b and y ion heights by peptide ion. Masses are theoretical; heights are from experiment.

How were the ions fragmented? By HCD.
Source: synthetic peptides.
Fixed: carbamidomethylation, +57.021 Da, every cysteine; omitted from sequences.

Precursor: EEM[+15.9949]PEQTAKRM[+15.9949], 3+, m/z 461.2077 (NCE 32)
(488.7477, 100) y8 2+
(750.3927, 22) y6
(622.3341, 18) y5
(879.4353, 13) y7
(521.2864, 13) y4
(440.2213, 12) y7 2+
(375.7000, 9) y6 2+
(450.2493, 9) y3
(562.2654, 8) y9 2+
(166.0532, 5) y1
(322.1544, 4) y2

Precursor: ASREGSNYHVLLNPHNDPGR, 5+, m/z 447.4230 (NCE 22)
(444.2201, 100) y4
(329.1932, 48) y3
(396.6910, 30) y7 2+
(549.2780, 28) y14 3+
(616.3307, 23) y11 2+
(566.7965, 22) y10 2+
(558.2631, 21) y5
(578.2886, 21) y15 3+
(607.7993, 21) b11 2+
(501.7230, 21) b9 2+
(511.2637, 20) y13 3+
(510.2545, 16) y9 2+
(453.7125, 13) y8 2+
(597.2958, 12) y16 3+
(559.2815, 9) b15 3+
(159.0764, 9) b2
(664.3413, 9) b12 2+
(443.2299, 7) b12 3+
(348.1646, 7) y6 2+
(640.3100, 7) y17 3+
(294.6404, 5) b6 2+
(334.8178, 4) b9 3+
(175.1190, 3) y1

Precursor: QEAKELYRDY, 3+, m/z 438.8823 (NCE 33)
(616.2725, 100) y4
(453.2092, 49) y3
(729.3566, 41) y5
(858.3992, 33) y6
(493.7507, 6) y7 2+
(182.0812, 6) y1
(567.2829, 6) b9 2+
(529.2693, 4) y8 2+
(297.1081, 4) y2
(308.6399, 2) y4 2+
(329.1456, 2) b3
(986.4942, 2) y7
(258.1085, 1) b2
(509.7694, 1) b8 2+
(365.1819, 1) y5 2+
(593.7906, 1) y9 2+
(1057.5312, 1) y8
(457.2405, 1) b4

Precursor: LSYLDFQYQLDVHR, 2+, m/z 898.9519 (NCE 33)
(930.4792, 100) y7
(1320.6332, 81) y10
(1205.6062, 66) y9
(1058.5377, 60) y8
(411.2463, 58) y3
(767.4158, 51) y6
(175.1190, 39) y1
(312.1779, 38) y2
(526.2732, 37) y4
(639.3573, 36) y5
(364.1867, 35) b3
(1433.7172, 22) y11
(201.1234, 17) b2
(592.2977, 12) b5
(717.3622, 10) y11 2+
(603.3067, 9) y9 2+
(660.8202, 8) y10 2+
(798.8939, 7) y12 2+
(477.2708, 6) b4
(842.4099, 6) y13 2+
(1596.7805, 5) y12
(867.4247, 5) b7
(739.3661, 4) b6
(1030.4880, 3) b8
(1683.8125, 2) y13
(529.7725, 2) y8 2+
(465.7432, 1) y7 2+
(1158.5466, 1) b9
(1622.7849, 1) b13
(1386.6576, 1) b11

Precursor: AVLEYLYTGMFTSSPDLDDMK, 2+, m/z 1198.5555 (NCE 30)
(833.3710, 100) y7
(1443.6130, 62) y13
(920.4030, 54) y8
(1255.5511, 48) y11
(1108.4827, 45) y10
(1544.6608, 44) y14
(1007.4350, 39) y9
(413.2395, 36) b4
(576.3028, 33) b5
(689.3868, 32) b6
(621.2913, 31) y5
(284.1969, 17) b3
(171.1128, 15) b2
(852.4502, 13) b7
(508.2072, 11) y4
(1707.7240, 11) y15
(147.1128, 10) y1
(393.1802, 10) y3
(278.1533, 9) y2

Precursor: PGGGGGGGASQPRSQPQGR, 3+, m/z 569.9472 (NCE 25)
(805.8907, 100) y18 2+
(777.3800, 56) y17 2+
(155.0815, 18) b2
(720.3585, 18) y15 2+
(691.8478, 15) y14 2+
(748.8693, 13) y16 2+
(663.3371, 9) y13 2+
(269.1244, 8) b4
(634.8264, 7) y12 2+
(463.2518, 7) y8 2+
(326.1459, 7) b5
(212.1030, 6) b3

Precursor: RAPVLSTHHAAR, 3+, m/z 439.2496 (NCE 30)
(454.2521, 100) y4
(424.2667, 43) b4
(317.1932, 38) y3
(296.1591, 36) y5 2+
(725.4304, 34) b7
(227.6297, 30) y4 2+
(591.3110, 26) y5
(862.4894, 24) b8
(175.1190, 18) y1
(537.3508, 18) b5
(779.3907, 18) y7
(624.3828, 11) b6
(692.3587, 9) y6
(544.8016, 8) y10 2+
(500.2778, 7) b9 2+
(246.1561, 7) y2
(390.1990, 6) y7 2+
(431.7483, 6) b8 2+
(346.6830, 3) y6 2+
(892.4748, 3) y8
(535.7963, 3) b10 2+
(580.3202, 3) y11 2+

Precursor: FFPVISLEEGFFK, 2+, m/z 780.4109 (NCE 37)
(1069.5564, 100) y9
(956.4724, 96) y8
(498.2711, 60) y4
(294.1812, 50) y2
(627.3137, 48) y5
(756.3563, 37) y6
(295.1441, 35) b2
(869.4404, 27) y7
(1265.6776, 27) y11
(1168.6249, 26) y10
(441.2496, 22) y3
(147.1128, 20) y1
(392.1969, 10) b3
(633.3425, 3) y11 2+
(491.2653, 3) b4
(1119.5721, 1) b10